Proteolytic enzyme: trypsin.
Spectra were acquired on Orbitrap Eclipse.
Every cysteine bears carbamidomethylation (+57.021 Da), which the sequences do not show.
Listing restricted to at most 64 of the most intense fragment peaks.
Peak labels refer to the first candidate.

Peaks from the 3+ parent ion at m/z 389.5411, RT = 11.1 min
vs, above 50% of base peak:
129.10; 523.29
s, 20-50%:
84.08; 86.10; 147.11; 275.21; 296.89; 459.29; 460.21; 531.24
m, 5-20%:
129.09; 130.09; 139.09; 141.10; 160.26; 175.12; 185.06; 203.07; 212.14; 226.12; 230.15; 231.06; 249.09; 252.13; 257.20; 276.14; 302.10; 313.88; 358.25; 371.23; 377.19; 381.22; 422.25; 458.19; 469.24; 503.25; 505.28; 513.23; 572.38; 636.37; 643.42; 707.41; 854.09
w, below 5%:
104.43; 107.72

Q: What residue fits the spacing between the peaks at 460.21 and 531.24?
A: The step is 71.03; alanine (A) has residue mass 71.04 and matches it.

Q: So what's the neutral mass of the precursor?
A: 1165.601 Da [(m/z − 1.00728) × 3].

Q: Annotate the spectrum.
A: y_1 +K at 147.11, y_2 +K at 275.21, y_3 +M(+15.99) at 422.25, y_4 +T at 523.29, y_5 +I at 636.37, y_6 +A at 707.41, y_8++ +DD at 469.24, b_2 +TK at 230.15, b_4 +DD at 460.21, b_5 +A at 531.24, y_1-H2O at 129.10, y_1-NH3 at 130.09, y_2-H2O at 257.20, y_3-CH4SO at 358.25, y_4-CH4SO at 459.29, y_4-H2O at 505.28, y_5-CH4SO at 572.38, b_2-H2O at 212.14, b_5-H2O at 513.23, int. DD-CO at 203.07, int. DD at 231.06, int. TM(+15.99) at 249.09, int. M(+15.99)K at 276.14, int. DDA at 302.10, int. TM(+15.99)K at 377.19, Imm-K-NH3 at 84.08, Imm-L/I at 86.10

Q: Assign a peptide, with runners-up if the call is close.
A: TKDDAITM(+15.99)KK (0.99)

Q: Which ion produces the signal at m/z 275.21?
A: Ion: y_2. m/z: 275.21. Corresponds to the last 2 residues (KK), charge 1+.

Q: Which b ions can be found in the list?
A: b2, b4 and b5.

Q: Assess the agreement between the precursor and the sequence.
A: The theoretical m/z is 389.5410, which gives an error of +0.2 ppm.

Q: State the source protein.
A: Uncharacterized protein (KIW84_012798, A0A9D5BIE5, Pisum sativum), residues 62 to 71.